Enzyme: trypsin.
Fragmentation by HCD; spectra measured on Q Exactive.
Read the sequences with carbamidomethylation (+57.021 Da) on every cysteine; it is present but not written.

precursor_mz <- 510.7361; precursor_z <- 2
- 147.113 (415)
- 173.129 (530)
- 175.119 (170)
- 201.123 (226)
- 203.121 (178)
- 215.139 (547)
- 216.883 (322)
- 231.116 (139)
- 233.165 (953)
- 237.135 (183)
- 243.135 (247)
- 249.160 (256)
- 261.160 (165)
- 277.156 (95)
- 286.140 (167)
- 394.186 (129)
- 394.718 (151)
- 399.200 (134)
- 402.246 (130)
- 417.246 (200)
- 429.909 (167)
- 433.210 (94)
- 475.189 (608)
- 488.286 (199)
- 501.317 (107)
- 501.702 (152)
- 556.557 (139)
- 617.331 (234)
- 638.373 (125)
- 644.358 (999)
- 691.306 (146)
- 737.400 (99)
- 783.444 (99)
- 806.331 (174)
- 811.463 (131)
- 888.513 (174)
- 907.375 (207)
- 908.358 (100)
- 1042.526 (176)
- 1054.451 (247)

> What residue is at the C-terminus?
Lysine, symbol K.

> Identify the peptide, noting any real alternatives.
1. LTDWDENK [0.99]

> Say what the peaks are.
- y1, 147.113
- b2, 215.139
- y5, 691.306
- y6, 806.331
- y7, 907.375